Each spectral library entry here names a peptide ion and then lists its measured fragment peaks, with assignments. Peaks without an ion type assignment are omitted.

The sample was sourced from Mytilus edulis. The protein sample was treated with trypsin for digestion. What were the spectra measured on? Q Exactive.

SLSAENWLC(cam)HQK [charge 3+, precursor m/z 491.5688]
102.054 (11) = imm E
110.071 (31) = imm H
129.102 (38) = y1-H2O
130.085 (18) = y1-NH3
131.081 (15) = internal-SA-CO
147.112 (24) = y1
159.076 (14) = internal-SA
159.091 (17) = imm W
173.128 (100) = a2
183.112 (15) = b2-H2O
201.122 (21) = b2
258.143 (12) = y2-NH3
412.227 (10) = y3
554.251 (11) = y4-H2O
572.255 (17) = y4
685.339 (14) = y5
871.421 (8) = y6
Confidence in the match: 99%